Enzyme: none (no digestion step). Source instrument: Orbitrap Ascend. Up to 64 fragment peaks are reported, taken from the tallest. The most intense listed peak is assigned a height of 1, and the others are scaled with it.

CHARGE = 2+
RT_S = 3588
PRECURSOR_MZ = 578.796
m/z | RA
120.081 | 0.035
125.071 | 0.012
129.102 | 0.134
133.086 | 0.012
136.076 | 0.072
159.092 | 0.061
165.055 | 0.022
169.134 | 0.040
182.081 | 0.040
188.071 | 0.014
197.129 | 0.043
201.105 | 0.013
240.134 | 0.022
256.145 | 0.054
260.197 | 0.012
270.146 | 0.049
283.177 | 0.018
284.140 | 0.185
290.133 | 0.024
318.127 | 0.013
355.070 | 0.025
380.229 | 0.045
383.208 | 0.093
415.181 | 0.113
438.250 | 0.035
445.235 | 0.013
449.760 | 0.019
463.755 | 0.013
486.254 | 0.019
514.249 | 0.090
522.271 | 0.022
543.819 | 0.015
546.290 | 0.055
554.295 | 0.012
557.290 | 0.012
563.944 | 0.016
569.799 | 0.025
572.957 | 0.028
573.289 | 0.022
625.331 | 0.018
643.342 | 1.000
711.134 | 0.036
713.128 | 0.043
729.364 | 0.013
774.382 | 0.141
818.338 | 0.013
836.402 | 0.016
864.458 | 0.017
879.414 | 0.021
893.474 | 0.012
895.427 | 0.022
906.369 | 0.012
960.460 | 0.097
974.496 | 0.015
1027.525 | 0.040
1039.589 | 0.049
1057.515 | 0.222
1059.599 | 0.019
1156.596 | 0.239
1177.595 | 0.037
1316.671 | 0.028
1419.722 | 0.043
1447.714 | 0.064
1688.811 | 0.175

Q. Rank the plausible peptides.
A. VPWMPPGKSSA [99%]

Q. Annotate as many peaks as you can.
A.
159.092 Imm-W
169.134 a2
197.129 b2
256.145 int PW-28
283.177 int PGK
284.140 int PW
290.133 int WM-28
318.127 int WM
380.229 int PPGK
383.208 b3
415.181 int PWM
486.254 a4
514.249 b4
546.290 y6
554.295 int PPGKSS
625.331 y7-18
643.342 y7
774.382 y8
893.474 b8
960.460 y9
1057.515 y10